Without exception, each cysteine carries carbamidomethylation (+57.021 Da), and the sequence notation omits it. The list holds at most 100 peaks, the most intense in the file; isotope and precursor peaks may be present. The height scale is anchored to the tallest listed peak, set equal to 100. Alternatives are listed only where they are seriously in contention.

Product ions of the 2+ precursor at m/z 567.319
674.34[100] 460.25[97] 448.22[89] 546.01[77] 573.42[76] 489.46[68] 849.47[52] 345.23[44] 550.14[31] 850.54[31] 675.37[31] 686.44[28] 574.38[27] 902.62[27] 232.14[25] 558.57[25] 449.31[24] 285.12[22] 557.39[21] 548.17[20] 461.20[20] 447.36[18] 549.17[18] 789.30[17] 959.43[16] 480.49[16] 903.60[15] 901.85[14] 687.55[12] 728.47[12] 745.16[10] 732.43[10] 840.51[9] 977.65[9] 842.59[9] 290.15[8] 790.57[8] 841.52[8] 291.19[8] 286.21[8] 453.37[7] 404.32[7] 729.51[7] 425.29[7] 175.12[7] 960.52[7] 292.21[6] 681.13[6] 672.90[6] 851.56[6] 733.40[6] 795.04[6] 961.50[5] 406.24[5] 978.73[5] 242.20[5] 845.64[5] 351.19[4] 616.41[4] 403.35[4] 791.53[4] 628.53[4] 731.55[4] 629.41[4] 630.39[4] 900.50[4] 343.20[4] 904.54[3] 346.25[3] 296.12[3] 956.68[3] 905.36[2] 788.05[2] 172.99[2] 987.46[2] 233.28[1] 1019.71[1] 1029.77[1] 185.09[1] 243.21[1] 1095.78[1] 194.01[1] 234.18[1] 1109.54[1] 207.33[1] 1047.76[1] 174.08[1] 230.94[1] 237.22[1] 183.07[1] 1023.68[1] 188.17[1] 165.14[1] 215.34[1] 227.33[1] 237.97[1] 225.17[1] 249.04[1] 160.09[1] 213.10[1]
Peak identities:
  175.12 y(1)
  232.14 y(2)
  285.12 b(2)
  345.23 y(3)
  425.29 y(7)^2
  448.22 b(3)
  449.31 b(3)+i
  460.25 y(4)
  461.20 y(4)+i
  489.46 y(8)^2
  558.57 p-18^2
  573.42 y(5)
  574.38 y(5)+i
  674.34 b(5)
  675.37 b(5)+i
  686.44 y(6)
  687.55 y(6)+i
  789.30 b(6)
  849.47 y(7)
  850.54 y(7)+i
  902.62 b(7)
  903.60 b(7)+i
  959.43 b(8)
  977.65 y(8)
  978.73 y(8)+i
ID: [+43.0058]-LQYLIDLGR
Reliability: probable, 90%
PTMs: carbamylation on the N-terminus
Calculated monoisotopic mass: 1132.6241 Da
Bonds covered: 8 of 8
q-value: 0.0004
Measured neutral mass: 1132.623 Da
Order taken from the database: none

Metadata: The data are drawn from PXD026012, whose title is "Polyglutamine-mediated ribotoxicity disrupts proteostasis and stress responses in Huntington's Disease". The study covers Homo sapiens and Mus musculus. Recorded for this sample: method: CID, ion trap MS/MS peak list (MaxQuant). Enzymatic digestion was performed using trypsin. Fragment tolerance: 0.5 m/z.